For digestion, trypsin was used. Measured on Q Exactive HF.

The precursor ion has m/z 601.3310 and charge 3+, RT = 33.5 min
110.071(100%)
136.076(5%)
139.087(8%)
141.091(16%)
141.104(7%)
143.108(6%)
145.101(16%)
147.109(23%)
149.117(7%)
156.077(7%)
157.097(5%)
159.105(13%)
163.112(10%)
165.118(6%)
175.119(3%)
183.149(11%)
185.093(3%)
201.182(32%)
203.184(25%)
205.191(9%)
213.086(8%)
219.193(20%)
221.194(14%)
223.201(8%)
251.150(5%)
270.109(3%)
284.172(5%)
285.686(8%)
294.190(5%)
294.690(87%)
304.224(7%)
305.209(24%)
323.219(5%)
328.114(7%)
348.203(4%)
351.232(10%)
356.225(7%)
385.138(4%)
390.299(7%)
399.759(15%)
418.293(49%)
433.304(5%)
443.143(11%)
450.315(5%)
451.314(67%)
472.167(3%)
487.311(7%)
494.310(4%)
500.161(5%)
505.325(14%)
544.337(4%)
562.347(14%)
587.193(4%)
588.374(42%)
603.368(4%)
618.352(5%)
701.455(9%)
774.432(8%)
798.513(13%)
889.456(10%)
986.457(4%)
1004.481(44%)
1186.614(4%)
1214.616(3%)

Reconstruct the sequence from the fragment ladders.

Precursor: m/z 601.3310; charge: 3+; neutral mass: 1800.971 Da.

y-ion ladder, read starting at the C-terminus, from H2O plus a proton (19.018):
y1 451.314: +432.296 = K(+304.21)
y2 588.374: +137.060 = H
y3 701.455: +113.081 = L/I
y4 798.513: +97.058 = P
Interval from the last y ion to the full peptide (MH+): 1003.47 = a gap, left open

b series, N-terminal end first, starting from the mass of a proton (1.007):
b1 418.293: +417.286 = L/I with the terminal +304.21
b2 505.325: +87.032 = S
b3 562.347: +57.022 = G
b5 774.432: +212.085 = a gap (could be D + P, in either order)
b6 889.456: +115.024 = D
b7 1004.481: +115.025 = D
b9 1214.616: +210.135 = a gap (could be L/I + P, in either order)
Spacing between the final b ion and MH+ minus water: 569.35 = a gap (could be H + K(+304.21), in either order)

Result: [+304.2054]-LSG[gap 212.085]DDPLHK[+304.2054], incomplete where a mass is shown. L is written for L/I.

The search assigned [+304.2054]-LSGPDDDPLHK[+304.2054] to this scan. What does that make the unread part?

212.085 = PD (calculated 212.080)
Its calculated mass is 1800.983 Da, and the precursor gives 1800.971.

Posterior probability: 99%
What each peak is: 451.31 (y1), 588.37 (y2), 294.69 (y2^2), 701.46 (y3), 351.23 (y3^2), 798.51 (y4), 399.76 (y4^2), 418.29 (b1), 505.33 (b2), 562.35 (b3), 774.43 (b5), 889.46 (b6), 1004.48 (b7), 1214.62 (b9), 433.30 (y1-18), 487.31 (b2-18), 544.34 (b3-18), 986.46 (b7-18), 390.30 (a1), 1186.61 (a9), 185.09 (int(PD-28)), 213.09 (int(PD)), 251.15 (int(LH)), 270.11 (int(GPD)), 328.11 (int(PDD)), 348.20 (int(PLH)), 110.07 (imm. H), 305.21 (tag ion)